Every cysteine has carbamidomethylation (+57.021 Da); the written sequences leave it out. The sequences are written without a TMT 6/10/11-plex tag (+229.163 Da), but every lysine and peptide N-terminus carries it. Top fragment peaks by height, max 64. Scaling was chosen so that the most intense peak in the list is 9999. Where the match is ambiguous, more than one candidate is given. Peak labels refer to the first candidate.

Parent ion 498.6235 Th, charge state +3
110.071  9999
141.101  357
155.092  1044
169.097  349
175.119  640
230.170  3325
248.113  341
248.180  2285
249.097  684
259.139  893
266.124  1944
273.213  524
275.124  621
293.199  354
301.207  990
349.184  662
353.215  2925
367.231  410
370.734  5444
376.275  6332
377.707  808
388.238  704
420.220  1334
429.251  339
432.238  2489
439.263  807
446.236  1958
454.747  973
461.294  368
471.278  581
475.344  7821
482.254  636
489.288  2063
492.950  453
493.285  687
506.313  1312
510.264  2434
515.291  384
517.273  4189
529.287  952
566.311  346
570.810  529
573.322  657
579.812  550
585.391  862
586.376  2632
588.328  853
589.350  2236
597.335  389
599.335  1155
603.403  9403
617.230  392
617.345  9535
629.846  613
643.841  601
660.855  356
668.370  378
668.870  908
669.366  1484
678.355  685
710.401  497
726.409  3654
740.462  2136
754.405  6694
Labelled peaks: y1 at 376.275, y2 at 475.344, y3 at 603.403, y4 at 740.462, y4^2+ at 370.734, y5^2+ at 439.263, y8^2+ at 597.335, b1 at 301.207, b2 at 388.238, b3 at 489.288, b4 at 617.345, b5 at 754.405, b5^2+ at 377.707, b6^2+ at 446.236, b7^2+ at 510.264, y3-H2O at 585.391, y3-NH3 at 586.376, y8-H2O^2+ at 588.328, b3-H2O at 471.278, b4-H2O at 599.335, a1 at 273.213, a3 at 461.294, a4 at 589.350, a5 at 726.409, p-NH3^3+ at 492.950, int QH at 266.124, int HH at 275.124, immonium H at 110.071, cleaved tag at 230.170, p-NH3^3+ 13C at 493.285
What it could be:
1) ASTQHHQVK [high, 99%]
PTMs: only the fixed ones | Formula: C59[13C]8H110N18[15N]2O18 | Monoisotopic mass: 1492.8516 Da | Error: -2.0 ppm | Matched intensity: 73% | Backbone bonds with an ion: 8 of 8 | Protein: Guanine nucleotide-binding protein-like 3-like protein (Gnl3l, Q6PGG6) | Organism: Mus musculus | Precursor neutral mass: 1492.849 Da | Order taken from the database: none

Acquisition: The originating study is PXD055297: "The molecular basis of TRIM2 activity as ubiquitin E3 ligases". The study covers Homo sapiens and Mus musculus. Sample conditions: method: TMT isobaric labelling, high pH reversed-phase fractionation, nanoLC-MS/MS DDA; fraction: fraction 10. The digestion used trypsin. Acquired with HCD fragmentation.